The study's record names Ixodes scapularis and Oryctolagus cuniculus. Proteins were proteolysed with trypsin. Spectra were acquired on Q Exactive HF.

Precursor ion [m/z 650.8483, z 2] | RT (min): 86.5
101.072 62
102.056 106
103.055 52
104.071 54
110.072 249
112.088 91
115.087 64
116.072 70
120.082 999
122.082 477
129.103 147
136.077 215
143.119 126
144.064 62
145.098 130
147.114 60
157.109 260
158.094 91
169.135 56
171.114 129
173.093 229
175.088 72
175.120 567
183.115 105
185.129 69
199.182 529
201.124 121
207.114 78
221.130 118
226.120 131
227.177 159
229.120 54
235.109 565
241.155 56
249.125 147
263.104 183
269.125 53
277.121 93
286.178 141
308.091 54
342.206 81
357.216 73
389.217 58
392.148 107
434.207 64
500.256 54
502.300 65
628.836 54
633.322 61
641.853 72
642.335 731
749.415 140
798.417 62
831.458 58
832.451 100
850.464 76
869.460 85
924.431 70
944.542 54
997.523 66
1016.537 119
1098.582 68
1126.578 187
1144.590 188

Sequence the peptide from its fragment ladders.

Given a precursor m/z of 650.8483 and a charge of 2+, the neutral mass equals 1299.682 Da.

From a start of water plus a proton (19.018), the y ions read from the C-terminal end:
y1 175.120: +156.102 = R
y? 798.417: +623.297 = a stretch of undetermined residues
y? 869.460: +71.043 = A
y? 1016.537: +147.077 = F
y? 1144.590: +128.053 = Q
Beyond the last y ion, up to the whole peptide (MH+): 156.10 = R

b series | from N-terminus | start H+ (1.007):
b? 749.415: +748.408 = a stretch of undetermined residues
b? 850.464: +101.049 = T
b? 997.523: +147.059 = F
b? 1126.578: +129.055 = E
From: last b ion; to: whole peptide (MH+ - H2O); difference: 156.10 = R

Between the cleavages of b 749.415 and y 798.417, by the precursor mass: 246.14 = a gap consistent with F + V

Result: RQFA[246.14]TFER, incomplete where a mass is shown.

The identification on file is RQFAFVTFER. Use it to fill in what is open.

246.14 Da is FV, whose residues add up to 246.137.
Its calculated mass is 1299.672 Da, and the precursor gives 1299.682.

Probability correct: 99%
Labelled peaks: imm. Q (101.072); imm. E (102.056); imm. R-NH3 (112.088); imm. F (120.082); y1-H2O (157.109); y1-NH3 (158.094); y1 (175.120); y3-NH3 (434.207); y8-NH3(2+) (500.256); b5-NH3 (633.322); p-NH3(2+) (642.335); b6 (749.415); y6 (798.417); b7-H2O (832.451); b7 (850.464); y7 (869.460); b8 (997.523); y8 (1016.537); a9 (1098.582); b9 (1126.578); y9 (1144.590)
Apparently also in the isolation window: TAIAIDTIINQK, charge 2, m/z 650.88; its peaks: y1 (147.114); b2 (173.093); b3 (286.178); b4 (357.216); y3 (389.217); y4 (502.300); y7 (831.458); y8 (944.542)